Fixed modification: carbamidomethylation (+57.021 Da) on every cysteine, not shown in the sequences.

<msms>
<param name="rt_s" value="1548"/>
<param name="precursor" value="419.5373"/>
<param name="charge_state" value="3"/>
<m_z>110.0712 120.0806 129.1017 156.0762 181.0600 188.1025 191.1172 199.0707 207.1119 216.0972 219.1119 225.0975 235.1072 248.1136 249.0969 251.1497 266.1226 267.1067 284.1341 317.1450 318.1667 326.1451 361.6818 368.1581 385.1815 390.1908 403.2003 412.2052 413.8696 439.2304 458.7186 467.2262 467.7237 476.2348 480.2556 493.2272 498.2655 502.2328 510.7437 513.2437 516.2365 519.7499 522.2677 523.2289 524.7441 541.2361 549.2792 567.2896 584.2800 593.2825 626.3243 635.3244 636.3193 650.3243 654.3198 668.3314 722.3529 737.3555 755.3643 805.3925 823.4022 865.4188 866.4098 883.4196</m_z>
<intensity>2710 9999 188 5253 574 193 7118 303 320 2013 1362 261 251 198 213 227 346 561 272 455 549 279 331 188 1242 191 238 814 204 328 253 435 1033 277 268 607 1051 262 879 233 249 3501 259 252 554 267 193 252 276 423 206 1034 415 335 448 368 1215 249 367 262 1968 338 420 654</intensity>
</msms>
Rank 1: AFSQTSHLTQH
Certainty: 99%
Precursor mass error: -3.6 ppm | Share of listed intensity explained: 84% | Bond coverage: 10 of 10
Explained peaks:
156.0762	y1 +H
284.1341	y2 +Q
385.1815	y3 +T
498.2655	y4 +L
635.3244	y5 +H
318.1667	y5²⁺
722.3529	y6 +S
361.6818	y6²⁺
823.4022	y7 +T
412.2052	y7²⁺
476.2348	y8²⁺ +Q
519.7499	y9²⁺ +S
593.2825	y10²⁺ +F
219.1119	b2 +AF
266.1226	y2-H2O
267.1067	y2-NH3
368.1581	y3-NH3
480.2556	y4-H2O
805.3925	y7-H2O
403.2003	y7-H2O²⁺
467.2262	y8-H2O²⁺
467.7237	y8-NH3²⁺
510.7437	y9-H2O²⁺
584.2800	y10-H2O²⁺
191.1172	a2
188.1025	internal SQ-CO
207.1119	internal FS-CO
216.0972	internal SQ
225.0975	internal SH
235.1072	internal FS
251.1497	internal HL
317.1450	internal SQT
326.1451	internal TSH
439.2304	internal TSHL
110.0712	imm H
120.0806	imm F

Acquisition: The specimen is from Homo sapiens. Peptides were fragmented with HCD.